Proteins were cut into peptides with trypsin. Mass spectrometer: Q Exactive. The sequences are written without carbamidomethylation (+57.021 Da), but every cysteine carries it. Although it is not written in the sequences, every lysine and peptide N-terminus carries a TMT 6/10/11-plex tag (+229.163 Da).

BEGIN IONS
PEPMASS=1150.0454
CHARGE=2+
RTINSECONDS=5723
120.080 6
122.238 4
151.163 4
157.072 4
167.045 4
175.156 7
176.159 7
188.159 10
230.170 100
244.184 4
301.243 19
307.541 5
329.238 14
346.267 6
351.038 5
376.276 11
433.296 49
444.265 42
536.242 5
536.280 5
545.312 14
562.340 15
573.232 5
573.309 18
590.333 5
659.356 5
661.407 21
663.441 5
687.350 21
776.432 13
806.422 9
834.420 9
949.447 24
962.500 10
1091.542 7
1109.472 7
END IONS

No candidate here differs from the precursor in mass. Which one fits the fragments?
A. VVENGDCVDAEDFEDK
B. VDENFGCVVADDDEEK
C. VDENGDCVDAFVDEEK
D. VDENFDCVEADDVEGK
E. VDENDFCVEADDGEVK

D (VDENFDCVEADDVEGK). Count of matched b and y ions: 2 for A, 6 for B, 5 for C, 14 for D and 11 for E.

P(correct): 99%
Fragment matches: 230.170 cleaved tag; 433.296 y2; 444.265 b2; 949.447 b6; 687.350 b4; 661.407 y4; 301.243 a1; 573.309 b3; 562.340 y3; 329.238 b1; 545.312 a3; 776.432 y5; 376.276 y1; 962.500 y7; 806.422 a5; 834.420 b5; 1109.472 b7; 1091.542 y8; 120.080 Imm-F; 659.356 a4